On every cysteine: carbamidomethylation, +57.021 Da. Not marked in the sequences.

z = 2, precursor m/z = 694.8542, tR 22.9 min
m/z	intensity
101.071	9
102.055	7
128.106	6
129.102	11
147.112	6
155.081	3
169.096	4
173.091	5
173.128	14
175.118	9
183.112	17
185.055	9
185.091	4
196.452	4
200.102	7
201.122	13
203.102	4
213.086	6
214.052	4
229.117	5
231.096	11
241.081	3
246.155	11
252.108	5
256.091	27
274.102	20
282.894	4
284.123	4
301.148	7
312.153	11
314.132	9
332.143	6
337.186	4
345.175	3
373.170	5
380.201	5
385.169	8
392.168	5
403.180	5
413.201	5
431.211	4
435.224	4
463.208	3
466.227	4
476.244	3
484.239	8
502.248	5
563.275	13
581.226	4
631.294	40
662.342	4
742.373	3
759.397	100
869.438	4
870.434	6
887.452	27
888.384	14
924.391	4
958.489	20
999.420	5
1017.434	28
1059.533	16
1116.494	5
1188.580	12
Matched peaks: [(759.397, "y7"), (887.452, "y8"), (958.489, "y9"), (183.112, "b2-H2O"), (1059.533, "y10"), (173.128, "a2"), (563.275, "y5"), (201.122, "b2"), (1188.580, "y11"), (312.153, "b3-H2O"), (231.096, "int(TE)"), (246.155, "y2"), (101.071, "immonium Q"), (314.132, "int(TET-H2O)"), (175.118, "y1"), (484.239, "b5-H2O"), (102.055, "immonium E"), (301.148, "int(TAQ)"), (200.102, "int(AQ)"), (332.143, "int(TET)"), (213.086, "int(TE-H2O)"), (870.434, "y8-NH3"), (403.180, "int(TETA)"), (380.201, "y7²⁺"), (413.201, "b4-H2O"), (173.091, "int(TA)"), (502.248, "b5"), (431.211, "b4"), (203.102, "int(TE-CO)"), (662.342, "y6"), (869.438, "y8-H2O"), (435.224, "y8-H2O²⁺"), (742.373, "y7-NH3"), (476.244, "y4"), (155.081, "int(TA-H2O)")]
Call: VTETAQPVSTEAR
Probability: 99%
Molecular formula: C57H97N17O23 | Calculated mass: 1387.6943 Da | Precursor error: -0.3 ppm | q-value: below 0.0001 | Neutral mass: 1387.694 Da | Order taken from the database: V1-T2, T10-E11

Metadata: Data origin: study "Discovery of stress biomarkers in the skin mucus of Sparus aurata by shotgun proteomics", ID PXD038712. The material is from Sparus aurata. Conditions of this sample: material: skin mucus; treatment: hypoxia. Digested with trypsin. Instrument used: Q Exactive.